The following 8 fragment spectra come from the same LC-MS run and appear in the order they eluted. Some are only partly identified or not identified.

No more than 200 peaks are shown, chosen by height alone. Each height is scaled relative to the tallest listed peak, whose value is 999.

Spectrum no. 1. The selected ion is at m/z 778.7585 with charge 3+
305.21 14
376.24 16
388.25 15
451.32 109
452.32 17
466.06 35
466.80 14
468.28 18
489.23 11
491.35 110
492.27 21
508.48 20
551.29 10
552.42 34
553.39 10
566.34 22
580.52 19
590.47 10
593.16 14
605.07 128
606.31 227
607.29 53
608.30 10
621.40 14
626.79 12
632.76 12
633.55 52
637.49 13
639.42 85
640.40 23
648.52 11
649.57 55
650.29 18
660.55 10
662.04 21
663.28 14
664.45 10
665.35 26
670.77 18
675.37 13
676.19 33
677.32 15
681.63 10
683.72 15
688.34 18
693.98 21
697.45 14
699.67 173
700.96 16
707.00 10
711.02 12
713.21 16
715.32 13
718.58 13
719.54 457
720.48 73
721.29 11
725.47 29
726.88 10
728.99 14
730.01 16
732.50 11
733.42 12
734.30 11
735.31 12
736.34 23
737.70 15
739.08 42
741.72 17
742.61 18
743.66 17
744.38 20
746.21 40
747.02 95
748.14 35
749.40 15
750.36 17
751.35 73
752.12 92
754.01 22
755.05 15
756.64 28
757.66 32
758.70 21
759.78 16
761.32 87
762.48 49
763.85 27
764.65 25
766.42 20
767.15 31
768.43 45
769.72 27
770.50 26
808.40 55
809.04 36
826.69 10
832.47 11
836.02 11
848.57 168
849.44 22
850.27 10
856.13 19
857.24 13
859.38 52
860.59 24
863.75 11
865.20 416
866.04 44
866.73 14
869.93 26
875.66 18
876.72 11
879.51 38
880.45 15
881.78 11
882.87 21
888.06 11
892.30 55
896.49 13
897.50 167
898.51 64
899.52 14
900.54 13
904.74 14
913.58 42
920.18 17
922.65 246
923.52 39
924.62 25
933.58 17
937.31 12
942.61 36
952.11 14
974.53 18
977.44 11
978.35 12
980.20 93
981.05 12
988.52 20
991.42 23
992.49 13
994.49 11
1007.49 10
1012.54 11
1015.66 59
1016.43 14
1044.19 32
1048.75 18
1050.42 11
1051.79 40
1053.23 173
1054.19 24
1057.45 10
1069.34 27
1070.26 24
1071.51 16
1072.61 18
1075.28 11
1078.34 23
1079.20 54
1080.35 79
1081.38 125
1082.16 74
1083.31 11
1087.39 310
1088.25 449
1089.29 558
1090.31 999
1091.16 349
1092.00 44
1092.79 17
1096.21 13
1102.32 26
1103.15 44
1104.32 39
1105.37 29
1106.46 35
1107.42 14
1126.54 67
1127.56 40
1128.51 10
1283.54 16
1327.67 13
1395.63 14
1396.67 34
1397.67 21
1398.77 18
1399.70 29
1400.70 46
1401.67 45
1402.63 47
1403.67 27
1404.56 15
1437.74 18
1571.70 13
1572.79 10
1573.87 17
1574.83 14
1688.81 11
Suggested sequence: (+304.21)-ADDLGK(+304.21)GGN(+0.98)EESTK(+304.21)
Certainty: 98%
Precursor error: +0.2 ppm | Protein: Superoxide dismutase [Cu-Zn] (SOD1, P00441) | Protein positions: 124-137
Ion assignments: 451.32 = y1, 452.32 = y1 13C, 491.35 = b2, 492.27 = b2 13C, 552.42 = y2, 553.39 = y2 13C, 605.07 = b6(2+), 606.31 = b3, 607.29 = b3 13C, 633.55 = b7(2+), 639.42 = y3, 640.40 = y3 13C, 662.04 = b8(2+), 719.54 = b9(2+), 768.43 = y4, 848.57 = b11(2+), 865.20 = y11(2+), 879.51 = y5-H2O, 880.45 = y5-H2O 13C, 897.50 = y5, 898.51 = y5 13C, 922.65 = y12(2+), 942.61 = b13(2+), 980.20 = y13(2+), 1126.54 = y8, 1127.56 = y8 13C

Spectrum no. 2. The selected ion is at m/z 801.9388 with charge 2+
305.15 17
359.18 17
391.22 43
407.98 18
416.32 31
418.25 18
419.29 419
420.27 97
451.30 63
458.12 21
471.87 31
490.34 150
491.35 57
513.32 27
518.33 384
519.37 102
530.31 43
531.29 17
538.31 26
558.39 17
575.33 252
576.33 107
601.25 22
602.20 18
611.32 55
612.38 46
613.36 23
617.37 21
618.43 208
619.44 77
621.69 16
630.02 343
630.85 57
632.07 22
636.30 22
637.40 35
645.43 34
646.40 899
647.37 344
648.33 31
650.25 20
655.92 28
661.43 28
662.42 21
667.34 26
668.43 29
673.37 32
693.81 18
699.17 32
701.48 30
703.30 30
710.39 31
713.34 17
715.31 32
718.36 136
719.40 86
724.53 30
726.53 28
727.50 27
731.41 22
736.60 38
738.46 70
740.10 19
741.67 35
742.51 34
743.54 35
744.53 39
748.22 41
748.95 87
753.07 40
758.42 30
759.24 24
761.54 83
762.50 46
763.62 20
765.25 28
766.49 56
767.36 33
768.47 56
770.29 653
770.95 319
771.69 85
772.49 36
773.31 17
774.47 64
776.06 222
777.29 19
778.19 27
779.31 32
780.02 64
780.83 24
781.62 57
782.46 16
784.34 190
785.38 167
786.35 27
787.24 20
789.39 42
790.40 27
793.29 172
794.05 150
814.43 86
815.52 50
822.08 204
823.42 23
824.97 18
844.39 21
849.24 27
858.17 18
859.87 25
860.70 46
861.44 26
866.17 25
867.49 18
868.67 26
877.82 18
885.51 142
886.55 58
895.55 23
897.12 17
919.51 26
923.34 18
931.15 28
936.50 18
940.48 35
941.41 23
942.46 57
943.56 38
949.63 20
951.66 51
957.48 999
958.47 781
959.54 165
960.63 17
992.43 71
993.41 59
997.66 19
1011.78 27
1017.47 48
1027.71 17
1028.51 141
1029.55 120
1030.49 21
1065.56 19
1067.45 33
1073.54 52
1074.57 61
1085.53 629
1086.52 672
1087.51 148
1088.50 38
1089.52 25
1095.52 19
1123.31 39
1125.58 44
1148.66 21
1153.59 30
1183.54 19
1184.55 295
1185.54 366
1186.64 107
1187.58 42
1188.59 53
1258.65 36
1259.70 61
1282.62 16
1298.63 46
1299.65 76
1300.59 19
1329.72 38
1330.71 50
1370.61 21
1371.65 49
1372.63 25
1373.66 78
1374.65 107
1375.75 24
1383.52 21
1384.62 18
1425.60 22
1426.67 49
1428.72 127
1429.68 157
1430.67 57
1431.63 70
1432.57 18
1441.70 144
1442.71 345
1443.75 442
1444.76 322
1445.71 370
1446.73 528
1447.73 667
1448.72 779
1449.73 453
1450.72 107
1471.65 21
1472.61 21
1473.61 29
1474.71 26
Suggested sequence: (+304.21)-NVGAPAAGMNAAVR
Certainty: 99%
Precursor error: -0.1 ppm
Ion assignments: 391.22 = a1, 416.32 = y4, 419.29 = b1, 420.27 = b1 13C, 490.34 = a2, 518.33 = b2, 519.37 = b2 13C, 530.31 = y5, 531.29 = y5 13C, 575.33 = b3, 576.33 = b3 13C, 618.43 = a4, 646.40 = b4, 647.37 = b4 13C, 661.43 = y6, 718.36 = y7, 789.39 = y8, 790.40 = y8 13C, 814.43 = b6, 815.52 = b6 13C, 885.51 = b7, 886.55 = b7 13C, 940.48 = y10-NH3, 941.41 = y10-NH3 13C, 942.46 = b8, 943.56 = b8 13C, 957.48 = y10, 958.47 = y10 13C, 1028.51 = y11, 1073.54 = b9, 1085.53 = y12, 1184.55 = y13, 1258.65 = b11, 1329.72 = b12, 1428.72 = b13

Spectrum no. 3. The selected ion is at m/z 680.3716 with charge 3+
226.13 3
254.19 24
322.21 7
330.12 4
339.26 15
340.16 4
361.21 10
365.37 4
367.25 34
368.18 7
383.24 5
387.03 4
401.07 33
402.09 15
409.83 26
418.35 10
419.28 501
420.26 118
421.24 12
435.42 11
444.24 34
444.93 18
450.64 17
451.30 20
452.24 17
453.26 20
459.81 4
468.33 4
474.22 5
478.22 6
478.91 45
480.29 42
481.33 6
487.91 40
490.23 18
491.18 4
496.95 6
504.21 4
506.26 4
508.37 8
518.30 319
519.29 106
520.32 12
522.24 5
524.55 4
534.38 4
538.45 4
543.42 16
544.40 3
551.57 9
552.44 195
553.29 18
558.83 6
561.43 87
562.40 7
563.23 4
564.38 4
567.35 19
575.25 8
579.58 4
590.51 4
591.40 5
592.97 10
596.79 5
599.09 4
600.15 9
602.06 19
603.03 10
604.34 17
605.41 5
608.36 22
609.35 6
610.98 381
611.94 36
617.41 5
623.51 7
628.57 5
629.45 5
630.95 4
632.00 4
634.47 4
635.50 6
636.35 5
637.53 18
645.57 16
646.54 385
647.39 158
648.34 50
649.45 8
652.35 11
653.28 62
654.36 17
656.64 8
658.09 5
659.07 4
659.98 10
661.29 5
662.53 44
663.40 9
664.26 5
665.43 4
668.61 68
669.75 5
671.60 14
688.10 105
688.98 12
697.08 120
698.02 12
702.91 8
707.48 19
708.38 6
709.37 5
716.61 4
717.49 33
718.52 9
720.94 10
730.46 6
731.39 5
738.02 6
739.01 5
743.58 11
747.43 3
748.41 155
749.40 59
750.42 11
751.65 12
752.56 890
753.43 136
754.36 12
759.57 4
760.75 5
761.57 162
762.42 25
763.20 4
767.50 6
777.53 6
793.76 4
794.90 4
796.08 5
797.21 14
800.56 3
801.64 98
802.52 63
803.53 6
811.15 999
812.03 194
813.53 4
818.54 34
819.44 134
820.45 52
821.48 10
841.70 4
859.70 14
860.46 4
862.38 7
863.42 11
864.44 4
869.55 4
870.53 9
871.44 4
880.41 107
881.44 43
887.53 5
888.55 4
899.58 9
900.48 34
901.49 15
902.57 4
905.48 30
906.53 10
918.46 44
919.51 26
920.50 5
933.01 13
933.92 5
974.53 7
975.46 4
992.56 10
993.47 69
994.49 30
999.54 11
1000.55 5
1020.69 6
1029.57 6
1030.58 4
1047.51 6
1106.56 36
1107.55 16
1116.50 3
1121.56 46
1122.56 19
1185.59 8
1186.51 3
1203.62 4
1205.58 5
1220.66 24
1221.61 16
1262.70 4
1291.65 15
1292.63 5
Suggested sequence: (+304.21)-LGELTSSEVATEVPFR
Certainty: 99%
Precursor error: +1.1 ppm | Protein: S-arrestin (SAG, P10523) | Protein positions: 343-358
Ion assignments: 419.28 = y3, 420.26 = y3 13C, 518.30 = y4, 519.29 = y4 13C, 552.44 = b8-H2O(2+), 561.43 = b8(2+), 610.98 = b9(2+), 646.54 = b10(2+), 647.39 = y5, 648.34 = y5 13C, 688.10 = b11-H2O(2+), 697.08 = b11(2+), 717.49 = b4, 718.52 = b4 13C, 748.41 = y6, 749.40 = y6 13C, 752.56 = b12-H2O(2+), 761.57 = b12(2+), 811.15 = b13(2+), 818.54 = b5, 819.44 = y7, 820.45 = y7 13C, 900.48 = y8-H2O, 901.49 = y8-H2O 13C, 905.48 = b6, 906.53 = b6 13C, 918.46 = y8, 919.51 = y8 13C, 1121.56 = b8, 1122.56 = b8 13C, 1220.66 = b9

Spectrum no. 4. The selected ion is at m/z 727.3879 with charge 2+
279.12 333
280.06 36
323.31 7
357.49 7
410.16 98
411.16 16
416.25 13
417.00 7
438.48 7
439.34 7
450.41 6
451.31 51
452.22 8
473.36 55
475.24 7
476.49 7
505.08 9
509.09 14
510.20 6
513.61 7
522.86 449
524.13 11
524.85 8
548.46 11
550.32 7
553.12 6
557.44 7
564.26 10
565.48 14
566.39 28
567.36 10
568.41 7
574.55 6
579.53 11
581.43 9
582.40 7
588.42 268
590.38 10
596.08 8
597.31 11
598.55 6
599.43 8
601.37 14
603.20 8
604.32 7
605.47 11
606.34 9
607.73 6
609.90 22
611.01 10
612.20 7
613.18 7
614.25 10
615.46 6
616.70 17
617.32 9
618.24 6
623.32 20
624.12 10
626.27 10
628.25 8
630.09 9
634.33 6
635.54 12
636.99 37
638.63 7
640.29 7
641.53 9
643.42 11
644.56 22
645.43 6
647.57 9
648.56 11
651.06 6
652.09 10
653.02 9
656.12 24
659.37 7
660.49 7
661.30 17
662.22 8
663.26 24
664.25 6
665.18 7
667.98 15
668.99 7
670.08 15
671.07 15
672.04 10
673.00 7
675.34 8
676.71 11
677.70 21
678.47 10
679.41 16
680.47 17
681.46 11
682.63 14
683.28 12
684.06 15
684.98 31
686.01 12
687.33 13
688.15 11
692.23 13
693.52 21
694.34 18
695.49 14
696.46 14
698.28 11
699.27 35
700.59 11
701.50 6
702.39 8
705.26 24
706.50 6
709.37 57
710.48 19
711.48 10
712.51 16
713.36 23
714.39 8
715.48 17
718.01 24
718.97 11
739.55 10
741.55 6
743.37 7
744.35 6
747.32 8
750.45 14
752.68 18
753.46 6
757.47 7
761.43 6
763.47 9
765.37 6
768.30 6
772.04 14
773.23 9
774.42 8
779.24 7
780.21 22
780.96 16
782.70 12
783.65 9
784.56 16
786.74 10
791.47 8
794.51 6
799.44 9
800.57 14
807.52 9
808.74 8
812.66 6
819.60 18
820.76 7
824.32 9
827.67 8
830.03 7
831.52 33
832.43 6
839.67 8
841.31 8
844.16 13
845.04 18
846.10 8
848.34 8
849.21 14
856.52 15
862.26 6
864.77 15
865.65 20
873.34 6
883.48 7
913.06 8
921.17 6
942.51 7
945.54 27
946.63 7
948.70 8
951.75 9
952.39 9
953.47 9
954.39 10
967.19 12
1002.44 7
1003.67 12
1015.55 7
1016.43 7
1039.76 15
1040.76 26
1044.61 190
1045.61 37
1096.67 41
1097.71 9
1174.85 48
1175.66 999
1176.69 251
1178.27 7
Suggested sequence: (+304.21)-AVDAGLNVMPY
Certainty: 99%
Precursor error: +0.3 ppm | Protein: Cytoplasmic aconitate hydratase (ACO1, P21399) | Protein positions: 456-466
Ion assignments: 279.12 = y2, 410.16 = y3, 411.16 = y3 13C, 831.52 = b6, 832.43 = b6 13C, 945.54 = b7, 946.63 = b7 13C, 1044.61 = b8, 1045.61 = b8 13C, 1175.66 = b9, 1176.69 = b9 13C

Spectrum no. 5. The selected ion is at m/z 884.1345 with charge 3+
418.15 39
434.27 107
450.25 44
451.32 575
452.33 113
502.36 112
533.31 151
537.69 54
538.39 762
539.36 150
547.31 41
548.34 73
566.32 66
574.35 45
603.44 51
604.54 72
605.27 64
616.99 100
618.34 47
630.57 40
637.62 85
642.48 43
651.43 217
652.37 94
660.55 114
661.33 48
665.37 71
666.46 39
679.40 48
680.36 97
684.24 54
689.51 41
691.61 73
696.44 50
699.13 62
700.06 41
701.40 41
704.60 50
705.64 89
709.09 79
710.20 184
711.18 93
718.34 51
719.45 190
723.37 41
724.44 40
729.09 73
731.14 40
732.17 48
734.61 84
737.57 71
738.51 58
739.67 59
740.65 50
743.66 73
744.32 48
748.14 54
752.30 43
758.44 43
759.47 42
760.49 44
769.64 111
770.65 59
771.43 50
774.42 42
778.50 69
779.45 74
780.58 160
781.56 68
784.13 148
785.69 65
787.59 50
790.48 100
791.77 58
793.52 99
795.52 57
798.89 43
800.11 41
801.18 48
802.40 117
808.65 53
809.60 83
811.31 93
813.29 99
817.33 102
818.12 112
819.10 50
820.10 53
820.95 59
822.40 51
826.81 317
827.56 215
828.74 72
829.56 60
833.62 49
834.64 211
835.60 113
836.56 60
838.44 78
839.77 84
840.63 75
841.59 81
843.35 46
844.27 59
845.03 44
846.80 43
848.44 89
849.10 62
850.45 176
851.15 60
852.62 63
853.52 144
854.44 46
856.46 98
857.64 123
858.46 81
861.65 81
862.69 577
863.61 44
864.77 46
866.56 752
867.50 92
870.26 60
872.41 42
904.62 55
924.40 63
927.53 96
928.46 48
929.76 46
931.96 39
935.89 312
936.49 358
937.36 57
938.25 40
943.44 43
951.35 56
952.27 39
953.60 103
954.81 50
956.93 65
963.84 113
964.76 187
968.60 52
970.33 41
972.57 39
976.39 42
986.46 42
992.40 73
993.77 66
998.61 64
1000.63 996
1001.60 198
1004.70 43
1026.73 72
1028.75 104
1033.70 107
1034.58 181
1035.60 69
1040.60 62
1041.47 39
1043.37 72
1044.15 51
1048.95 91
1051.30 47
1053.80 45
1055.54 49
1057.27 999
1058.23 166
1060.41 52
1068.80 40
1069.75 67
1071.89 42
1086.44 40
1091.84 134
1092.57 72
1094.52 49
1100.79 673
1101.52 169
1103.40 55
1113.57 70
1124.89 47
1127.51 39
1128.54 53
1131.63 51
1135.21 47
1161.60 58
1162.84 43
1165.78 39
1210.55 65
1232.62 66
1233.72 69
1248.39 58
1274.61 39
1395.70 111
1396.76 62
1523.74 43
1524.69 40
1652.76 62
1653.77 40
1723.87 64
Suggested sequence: (+304.21)-GIVDQSQ(+0.98)QAYQEAFEISK(+304.21)
Certainty: 55%
Next best: (+304.21)-GIVDQ(+0.98)SQQAYQEAFEISK(+304.21) (confidence 20%); (+304.21)-GIVDQSQQ(+0.98)AYQEAFEISK(+304.21) (confidence 10%)
Too few site-determining ions to place the modification firmly.
Protein: 14-3-3 protein zeta/delta (YWHAZ, P63104) | Protein positions: 140-157
Ion assignments for the first candidate: 434.27 = y1-NH3, 451.32 = y1, 452.33 = y1 13C, 538.39 = y2, 539.36 = y2 13C, 574.35 = b3, 616.99 = b9(2+), 651.43 = y3, 652.37 = y3 13C, 710.20 = y9(2+), 780.58 = y4, 781.56 = y4 13C, 809.60 = y11(2+), 817.33 = b5, 818.12 = b12-H2O(2+), 826.81 = b12(2+), 853.52 = b13-H2O(2+), 862.69 = b13(2+), 904.62 = b6, 927.53 = y5, 928.46 = y5 13C, 935.89 = b14(2+), 998.61 = y6, 1000.63 = b15(2+), 1033.70 = b7, 1057.27 = b16(2+), 1091.84 = b17-H2O(2+), 1100.79 = b17(2+), 1161.60 = b8, 1232.62 = b9, 1395.70 = b10, 1396.76 = b10 13C, 1523.74 = b11, 1524.69 = b11 13C, 1652.76 = b12, 1653.77 = b12 13C, 1723.87 = b13

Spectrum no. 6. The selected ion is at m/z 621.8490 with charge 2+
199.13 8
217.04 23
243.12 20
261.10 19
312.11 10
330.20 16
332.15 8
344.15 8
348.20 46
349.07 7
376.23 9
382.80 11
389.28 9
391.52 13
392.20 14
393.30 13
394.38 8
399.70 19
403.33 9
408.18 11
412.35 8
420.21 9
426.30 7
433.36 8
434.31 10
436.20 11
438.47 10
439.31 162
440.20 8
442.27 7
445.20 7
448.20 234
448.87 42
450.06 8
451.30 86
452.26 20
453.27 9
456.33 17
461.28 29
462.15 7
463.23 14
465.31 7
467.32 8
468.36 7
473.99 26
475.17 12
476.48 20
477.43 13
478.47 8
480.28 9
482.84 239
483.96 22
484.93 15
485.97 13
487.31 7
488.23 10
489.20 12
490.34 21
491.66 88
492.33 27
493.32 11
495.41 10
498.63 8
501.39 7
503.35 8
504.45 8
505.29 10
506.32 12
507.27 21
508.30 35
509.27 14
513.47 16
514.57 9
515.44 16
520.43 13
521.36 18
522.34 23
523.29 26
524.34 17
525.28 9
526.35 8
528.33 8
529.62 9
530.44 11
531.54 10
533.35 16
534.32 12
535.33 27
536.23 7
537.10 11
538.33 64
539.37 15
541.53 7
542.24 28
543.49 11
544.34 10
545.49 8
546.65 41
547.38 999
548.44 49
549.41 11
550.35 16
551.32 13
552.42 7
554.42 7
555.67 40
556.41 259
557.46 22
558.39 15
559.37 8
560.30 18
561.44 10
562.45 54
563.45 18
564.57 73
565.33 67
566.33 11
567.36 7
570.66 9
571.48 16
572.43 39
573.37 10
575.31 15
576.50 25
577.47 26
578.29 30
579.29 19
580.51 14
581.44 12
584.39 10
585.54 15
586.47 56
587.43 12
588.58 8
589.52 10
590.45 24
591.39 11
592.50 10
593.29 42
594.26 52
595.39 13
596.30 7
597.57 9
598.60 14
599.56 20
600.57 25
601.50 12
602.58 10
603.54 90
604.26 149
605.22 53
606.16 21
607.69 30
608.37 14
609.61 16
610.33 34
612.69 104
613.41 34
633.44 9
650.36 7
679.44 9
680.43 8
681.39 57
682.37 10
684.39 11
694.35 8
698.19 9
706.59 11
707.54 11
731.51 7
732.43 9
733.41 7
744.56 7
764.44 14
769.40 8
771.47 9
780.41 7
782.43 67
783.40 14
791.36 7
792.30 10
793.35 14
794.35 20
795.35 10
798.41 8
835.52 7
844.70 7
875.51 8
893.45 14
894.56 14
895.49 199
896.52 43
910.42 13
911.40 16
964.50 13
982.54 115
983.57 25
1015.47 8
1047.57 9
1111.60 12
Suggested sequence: (+304.21)-GTFATLSEL
Certainty: 90%
Precursor error: +0.5 ppm | Protein: Hemoglobin subunit beta (HBB, P68871) | Protein positions: 84-92
Ion assignments: 348.20 = y3, 461.28 = y4, 462.15 = y4 13C, 562.45 = y5, 563.45 = y5 13C, 610.33 = b3, 612.69 = p-H2O(2+), 681.39 = b4, 682.37 = b4 13C, 782.43 = b5, 783.40 = b5 13C, 895.49 = b6, 896.52 = b6 13C, 982.54 = b7, 983.57 = b7 13C

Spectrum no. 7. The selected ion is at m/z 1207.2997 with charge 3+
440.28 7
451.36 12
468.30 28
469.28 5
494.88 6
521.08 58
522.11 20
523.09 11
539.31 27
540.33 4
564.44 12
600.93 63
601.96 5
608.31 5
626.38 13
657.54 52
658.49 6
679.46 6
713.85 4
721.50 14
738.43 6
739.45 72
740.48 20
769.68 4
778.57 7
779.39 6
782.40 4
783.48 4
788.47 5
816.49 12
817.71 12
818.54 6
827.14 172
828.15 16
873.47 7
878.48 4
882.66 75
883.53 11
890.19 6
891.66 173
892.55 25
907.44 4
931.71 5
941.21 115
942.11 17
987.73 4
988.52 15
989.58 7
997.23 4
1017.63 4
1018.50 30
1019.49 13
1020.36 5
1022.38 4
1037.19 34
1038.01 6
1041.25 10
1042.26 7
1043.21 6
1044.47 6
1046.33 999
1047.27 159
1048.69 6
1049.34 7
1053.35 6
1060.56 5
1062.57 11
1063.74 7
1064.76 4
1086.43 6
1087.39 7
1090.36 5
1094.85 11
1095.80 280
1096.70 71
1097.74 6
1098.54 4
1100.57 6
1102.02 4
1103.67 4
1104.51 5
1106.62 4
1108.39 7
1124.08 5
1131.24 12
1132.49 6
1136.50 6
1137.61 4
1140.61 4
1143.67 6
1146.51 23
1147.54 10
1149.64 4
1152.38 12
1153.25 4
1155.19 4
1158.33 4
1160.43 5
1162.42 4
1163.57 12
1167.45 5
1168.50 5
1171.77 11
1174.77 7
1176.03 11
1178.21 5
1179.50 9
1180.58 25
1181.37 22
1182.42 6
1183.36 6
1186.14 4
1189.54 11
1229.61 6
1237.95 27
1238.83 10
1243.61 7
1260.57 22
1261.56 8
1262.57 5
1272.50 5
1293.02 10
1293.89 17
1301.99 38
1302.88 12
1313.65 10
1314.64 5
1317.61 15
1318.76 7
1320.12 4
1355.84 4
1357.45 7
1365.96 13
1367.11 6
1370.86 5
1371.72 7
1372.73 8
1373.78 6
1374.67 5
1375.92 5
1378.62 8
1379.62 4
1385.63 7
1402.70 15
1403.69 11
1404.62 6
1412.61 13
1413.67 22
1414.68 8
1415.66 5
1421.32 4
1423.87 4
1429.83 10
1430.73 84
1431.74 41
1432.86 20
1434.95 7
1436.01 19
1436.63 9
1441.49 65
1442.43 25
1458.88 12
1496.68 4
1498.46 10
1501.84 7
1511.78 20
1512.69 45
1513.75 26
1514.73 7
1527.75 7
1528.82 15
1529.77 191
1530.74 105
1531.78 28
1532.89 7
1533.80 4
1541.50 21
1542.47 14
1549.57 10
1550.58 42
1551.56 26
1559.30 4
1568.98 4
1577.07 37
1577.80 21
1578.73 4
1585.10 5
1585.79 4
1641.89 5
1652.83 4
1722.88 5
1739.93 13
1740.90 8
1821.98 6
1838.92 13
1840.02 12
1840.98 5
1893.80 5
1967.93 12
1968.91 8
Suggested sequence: (+304.21)-YASIC(+47.98)QQNGIVPIVEPEILPDGDHDLK(+304.21)
Certainty: 90%
Precursor error: +1.0 ppm
Ion assignments: 468.30 = b1, 469.28 = b1 13C, 539.31 = b2, 540.33 = b2 13C, 600.93 = y8(2+), 657.54 = y9(2+), 739.45 = b4, 740.48 = b4 13C, 827.14 = y12(2+), 882.66 = y13-H2O(2+), 891.66 = y13(2+), 941.21 = y14(2+), 1018.50 = b6, 1019.49 = b6 13C, 1037.19 = y16-H2O(2+), 1046.33 = y16(2+), 1095.80 = y17(2+), 1146.51 = b7, 1147.54 = b7 13C, 1180.58 = y19(2+), 1237.95 = y20(2+), 1260.57 = b8, 1261.56 = b8 13C, 1301.99 = y21(2+), 1413.67 = b10-NH3, 1414.68 = b10-NH3 13C, 1430.73 = b10, 1431.74 = b10 13C, 1441.49 = y23(2+), 1512.69 = b11-NH3, 1513.75 = b11-NH3 13C, 1529.77 = b11, 1530.74 = b11 13C, 1541.50 = y25(2+), 1577.07 = y26(2+)

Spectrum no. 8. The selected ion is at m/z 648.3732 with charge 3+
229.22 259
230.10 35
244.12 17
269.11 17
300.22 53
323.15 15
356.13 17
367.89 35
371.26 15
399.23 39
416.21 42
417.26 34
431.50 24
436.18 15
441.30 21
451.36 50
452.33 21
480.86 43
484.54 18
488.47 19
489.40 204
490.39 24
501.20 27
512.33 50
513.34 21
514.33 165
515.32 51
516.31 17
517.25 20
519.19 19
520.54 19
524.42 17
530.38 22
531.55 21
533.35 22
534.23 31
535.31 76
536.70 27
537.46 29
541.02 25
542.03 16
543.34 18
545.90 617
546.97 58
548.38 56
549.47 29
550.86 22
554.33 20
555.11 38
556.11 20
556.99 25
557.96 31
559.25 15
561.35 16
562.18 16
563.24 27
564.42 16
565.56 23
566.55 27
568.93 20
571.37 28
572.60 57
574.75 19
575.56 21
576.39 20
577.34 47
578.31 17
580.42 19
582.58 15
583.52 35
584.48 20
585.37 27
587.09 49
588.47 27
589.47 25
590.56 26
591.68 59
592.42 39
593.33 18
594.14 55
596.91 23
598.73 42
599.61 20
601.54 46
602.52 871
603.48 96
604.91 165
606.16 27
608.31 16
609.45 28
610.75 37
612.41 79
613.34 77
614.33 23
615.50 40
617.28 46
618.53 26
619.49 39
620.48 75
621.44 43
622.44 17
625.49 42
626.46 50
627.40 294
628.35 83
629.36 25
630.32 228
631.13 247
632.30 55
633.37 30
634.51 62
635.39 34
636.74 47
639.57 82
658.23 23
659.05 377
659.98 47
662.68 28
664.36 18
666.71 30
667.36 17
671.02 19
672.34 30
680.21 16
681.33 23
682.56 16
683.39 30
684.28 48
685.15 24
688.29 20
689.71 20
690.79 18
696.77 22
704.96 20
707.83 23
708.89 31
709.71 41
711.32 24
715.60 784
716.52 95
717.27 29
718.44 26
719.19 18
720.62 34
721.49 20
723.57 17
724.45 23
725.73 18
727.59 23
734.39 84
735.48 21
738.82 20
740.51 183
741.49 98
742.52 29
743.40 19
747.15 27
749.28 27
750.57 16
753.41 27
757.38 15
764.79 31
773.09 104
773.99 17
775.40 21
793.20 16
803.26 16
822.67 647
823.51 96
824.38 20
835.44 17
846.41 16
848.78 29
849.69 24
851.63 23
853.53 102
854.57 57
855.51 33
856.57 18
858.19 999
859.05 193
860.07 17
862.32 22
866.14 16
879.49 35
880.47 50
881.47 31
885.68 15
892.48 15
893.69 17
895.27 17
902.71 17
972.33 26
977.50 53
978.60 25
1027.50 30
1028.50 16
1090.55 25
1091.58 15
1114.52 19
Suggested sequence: (+304.21)-SENVQDLLLLDVAPL
Certainty: 90%
Precursor error: +1.6 ppm | Protein: Heat shock 70 kDa protein 1A (HSPA1A, P0DMV8) | Protein positions: 385-399
Ion assignments: 229.22 = y2, 300.22 = y3, 489.40 = b6(2+), 514.33 = y5, 515.32 = y5 13C, 545.90 = b7(2+), 602.52 = b8(2+), 627.40 = y6, 628.35 = y6 13C, 659.05 = b9(2+), 715.60 = b10(2+), 734.39 = b4, 735.48 = b4 13C, 740.51 = y7, 741.49 = y7 13C, 773.09 = b11(2+), 822.67 = b12(2+), 853.53 = y8, 854.57 = y8 13C, 858.19 = b13(2+), 977.50 = b6, 978.60 = b6 13C

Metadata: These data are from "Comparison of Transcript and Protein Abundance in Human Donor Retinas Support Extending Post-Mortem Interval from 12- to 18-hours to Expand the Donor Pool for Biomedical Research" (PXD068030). Derived from Homo sapiens. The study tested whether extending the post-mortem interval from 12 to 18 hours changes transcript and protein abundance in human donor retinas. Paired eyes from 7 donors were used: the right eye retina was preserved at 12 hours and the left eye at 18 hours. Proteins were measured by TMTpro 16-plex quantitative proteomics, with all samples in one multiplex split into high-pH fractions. Conditions of this sample: material: retina (macular punch inferior to fovea); mixed in multiplex: post-mortem interval 12 h and 18 h, 7 donors; fraction: high pH fraction 22% acetonitrile. Proteolysis: trypsin. The measurements used Orbitrap Eclipse as the mass spectrometer and CID for fragmentation. Fragment masses are of low resolution, good to about 0.5 m/z.